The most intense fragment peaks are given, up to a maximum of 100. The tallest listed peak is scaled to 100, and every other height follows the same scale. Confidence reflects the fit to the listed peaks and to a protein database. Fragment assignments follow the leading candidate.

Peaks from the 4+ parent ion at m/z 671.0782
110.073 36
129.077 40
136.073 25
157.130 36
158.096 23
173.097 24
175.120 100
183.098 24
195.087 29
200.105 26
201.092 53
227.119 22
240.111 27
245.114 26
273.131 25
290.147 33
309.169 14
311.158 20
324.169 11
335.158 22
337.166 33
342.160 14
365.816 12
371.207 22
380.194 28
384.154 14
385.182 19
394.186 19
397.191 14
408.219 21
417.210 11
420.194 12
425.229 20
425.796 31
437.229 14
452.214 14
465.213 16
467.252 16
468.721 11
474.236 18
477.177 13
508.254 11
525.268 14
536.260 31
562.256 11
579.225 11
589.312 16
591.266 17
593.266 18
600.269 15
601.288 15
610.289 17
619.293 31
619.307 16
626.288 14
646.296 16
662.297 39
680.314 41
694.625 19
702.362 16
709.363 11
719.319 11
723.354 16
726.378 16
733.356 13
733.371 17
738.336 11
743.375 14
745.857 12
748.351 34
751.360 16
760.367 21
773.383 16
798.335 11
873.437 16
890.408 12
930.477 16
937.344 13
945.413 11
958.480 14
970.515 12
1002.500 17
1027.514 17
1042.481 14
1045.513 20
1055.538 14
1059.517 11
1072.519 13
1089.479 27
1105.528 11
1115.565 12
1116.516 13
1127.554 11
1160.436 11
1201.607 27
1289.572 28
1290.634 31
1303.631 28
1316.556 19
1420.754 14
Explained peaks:
175.120	y1+
201.092	y3-H2O++
680.314	b8+
662.297	b8-H2O+
110.073	imm H
748.351	y6+
337.166	b4+
290.147	y2+
536.260	b6+
1290.634	y11+
1089.479	y9-NH3+
200.105	b3+
394.186	internal GHAQ
619.307	y5+
873.437	y16++
309.169	a4+
958.480	b21-H2O++
745.857	y13++
468.721	b11++
First choice: AAGHAQGSAQGAAIAEALSRDETVEDR [0.99]
Modifications: none; Calculated mass: 2680.2801 Da; Error: +1.3 ppm; Intensity explained: 29%; Bonds covered: 11 of 26; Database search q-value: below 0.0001; Protein: Uncharacterized BCR (Cgl0650, Q8NSL8); Protein positions: 431-457; Precursor neutral mass: 2680.284 Da

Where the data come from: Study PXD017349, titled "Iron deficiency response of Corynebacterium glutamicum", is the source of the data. Origin (species): Corynebacterium glutamicum ATCC 13032. Experimental condition: strain: ATCC 13032; genotype: wild type; material: cells; medium: glucose minimal medium; time: late exponential phase; treatment: regular iron; dose: 36 µM iron. Digested with trypsin. Instrument of acquisition: TripleTOF 6600.